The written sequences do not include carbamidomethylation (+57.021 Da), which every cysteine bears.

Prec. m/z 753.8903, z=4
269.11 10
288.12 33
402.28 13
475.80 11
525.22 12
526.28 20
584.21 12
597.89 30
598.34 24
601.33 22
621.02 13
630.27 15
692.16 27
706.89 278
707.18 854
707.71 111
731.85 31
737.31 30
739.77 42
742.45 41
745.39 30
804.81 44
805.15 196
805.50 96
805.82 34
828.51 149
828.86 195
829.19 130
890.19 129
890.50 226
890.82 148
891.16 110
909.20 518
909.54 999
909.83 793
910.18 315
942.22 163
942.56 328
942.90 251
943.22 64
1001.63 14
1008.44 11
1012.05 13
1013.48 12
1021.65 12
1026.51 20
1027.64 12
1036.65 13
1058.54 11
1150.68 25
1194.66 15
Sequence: GMVGGQAIDLAAVGHELAQPALEQMHLQK
ID confidence: highly likely
Mods: none | Formula: C130H214N38O40S2 | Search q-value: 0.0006 | Source protein: Geranyl transferase (BAE27_10135, A0A1E7Z0D9) | Location: 159-187 | Species: Acidithiobacillus caldus
Fragment assignments:
| m/z | ion |
|---|---|
| 288.12 | b3 |
| 597.89 | y10^2 |
| 601.33 | b7 |
| 805.15 | y22^3 |
| 828.86 | y23^3 |
| 829.19 | b9 |
| 890.50 | y25^3 |
| 909.20 | y26^3 |
| 909.83 | b19^2 |
| 942.56 | b10 |

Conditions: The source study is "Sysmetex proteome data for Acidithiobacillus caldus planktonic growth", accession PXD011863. In terms of species, the sample is from Acidithiobacillus caldus. Experimental condition: material: planktonic cells. For digestion, trypsin was used. For these measurements the instrument was LTQ Orbitrap Elite. Fragment m/z values are accurate only to about 0.5.